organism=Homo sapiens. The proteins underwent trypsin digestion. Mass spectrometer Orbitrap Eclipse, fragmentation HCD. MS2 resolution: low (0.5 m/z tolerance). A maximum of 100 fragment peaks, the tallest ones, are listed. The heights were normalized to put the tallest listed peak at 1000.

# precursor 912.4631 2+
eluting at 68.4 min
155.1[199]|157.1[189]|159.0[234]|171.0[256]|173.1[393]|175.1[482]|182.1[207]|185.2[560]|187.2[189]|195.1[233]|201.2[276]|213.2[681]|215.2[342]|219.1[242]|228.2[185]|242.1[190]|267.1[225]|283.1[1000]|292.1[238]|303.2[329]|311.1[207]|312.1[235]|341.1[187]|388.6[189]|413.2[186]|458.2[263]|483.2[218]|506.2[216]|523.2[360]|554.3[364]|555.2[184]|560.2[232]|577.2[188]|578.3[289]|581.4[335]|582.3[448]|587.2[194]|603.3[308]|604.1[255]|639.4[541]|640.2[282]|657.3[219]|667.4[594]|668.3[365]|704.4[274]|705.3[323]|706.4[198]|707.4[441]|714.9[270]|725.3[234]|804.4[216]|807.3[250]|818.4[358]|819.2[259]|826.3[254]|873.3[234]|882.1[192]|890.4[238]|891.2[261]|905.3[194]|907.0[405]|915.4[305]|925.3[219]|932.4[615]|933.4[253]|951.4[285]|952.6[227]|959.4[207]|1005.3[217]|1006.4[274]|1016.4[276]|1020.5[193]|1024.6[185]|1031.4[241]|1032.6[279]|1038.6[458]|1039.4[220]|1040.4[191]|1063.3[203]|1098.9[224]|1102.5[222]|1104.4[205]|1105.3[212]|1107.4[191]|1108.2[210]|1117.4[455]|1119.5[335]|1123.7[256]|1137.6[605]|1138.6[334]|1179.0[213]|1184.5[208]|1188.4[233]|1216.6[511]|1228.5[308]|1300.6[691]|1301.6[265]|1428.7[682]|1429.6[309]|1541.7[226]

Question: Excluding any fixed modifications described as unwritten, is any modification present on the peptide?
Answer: No reportable modification.

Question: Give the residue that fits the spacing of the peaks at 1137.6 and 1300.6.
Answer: The gap is 163.0, which matches tyrosine (Y), residue mass 163.1.

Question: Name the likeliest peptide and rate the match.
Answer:
  LVVTGSGEHASVYQITY [99%]

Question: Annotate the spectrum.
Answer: y_2 at 283.1; b_13 at 1300.6; b_14 at 1428.7; b_2 at 213.2; b_12 at 1137.6; a_2 at 185.2; b_11 at 1038.6; b_12-H2O at 1119.5; b_12 13C at 1138.6; b_14 13C at 1429.6; b_10 at 951.4; b_13 13C at 1301.6; b_3 at 312.1; y_7 at 873.3; b_8-H2O at 725.3; b_2-H2O at 195.1; b_15 at 1541.7; b_11 13C at 1039.4; y_4-H2O at 506.2; y_1 at 182.1; b_11-H2O at 1020.5; b_4 at 413.2

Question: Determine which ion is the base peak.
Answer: The signal at m/z 283.1 corresponds to y_2, namely the last 2 residues (TY), charge 1+.